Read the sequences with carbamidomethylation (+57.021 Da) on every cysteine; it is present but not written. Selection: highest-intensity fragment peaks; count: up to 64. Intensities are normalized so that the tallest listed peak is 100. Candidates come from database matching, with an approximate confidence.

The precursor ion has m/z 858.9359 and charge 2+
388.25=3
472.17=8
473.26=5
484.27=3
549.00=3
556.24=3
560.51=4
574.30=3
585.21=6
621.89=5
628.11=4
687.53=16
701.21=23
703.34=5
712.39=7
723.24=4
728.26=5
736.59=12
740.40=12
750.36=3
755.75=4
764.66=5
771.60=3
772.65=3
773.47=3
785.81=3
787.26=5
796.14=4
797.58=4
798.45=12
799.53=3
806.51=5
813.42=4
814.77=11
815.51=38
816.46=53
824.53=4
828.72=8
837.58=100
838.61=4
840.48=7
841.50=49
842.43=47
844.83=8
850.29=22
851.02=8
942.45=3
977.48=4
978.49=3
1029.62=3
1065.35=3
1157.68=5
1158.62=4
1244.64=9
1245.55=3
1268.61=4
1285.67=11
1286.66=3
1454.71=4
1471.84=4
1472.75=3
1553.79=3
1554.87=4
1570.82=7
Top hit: [+43.0058]-TGDRPGITTSQQWVK (prob. 0.85)
Calculated mass: 1715.8591 Da
Mass error: -1.1 ppm
Share of listed intensity explained: 33%
Backbone bonds with an ion: 10 of 14
Source protein: Ribosome biogenesis GTPase A (rbgA, O31743)
Neutral mass: 1715.857 Da
Residues the ladder does not order: T1-D3, P5-I7
What each peak is: [(560.51, "y4"), (977.48, "y8"), (1244.64, "y11"), (701.21, "y12^2"), (473.26, "b4"), (740.40, "b7"), (841.50, "b8"), (942.45, "b9"), (1029.62, "b10"), (1157.68, "b11"), (1285.67, "b12"), (1471.84, "b13"), (736.59, "b13^2"), (1570.82, "b14"), (1554.87, "y14-18"), (824.53, "b8-17"), (1268.61, "b12-17"), (1454.71, "b13-17"), (1553.79, "b14-17"), (712.39, "a7"), (850.29, "precursor-18^2"), (1158.62, "b11 iso1"), (1245.55, "y11 iso1"), (1286.66, "b12 iso1"), (1472.75, "b13 iso1")]

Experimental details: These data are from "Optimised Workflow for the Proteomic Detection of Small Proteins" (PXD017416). The material is from Bacillus subtilis subsp. subtilis str. 168. Conditions of this sample: strain: 168 trp+; material: cells; extract: Lys-C digest; method: LTQ Orbitrap Elite, CID. Ion dissociation was performed by CID. MS2 resolution: low (0.5 m/z tolerance).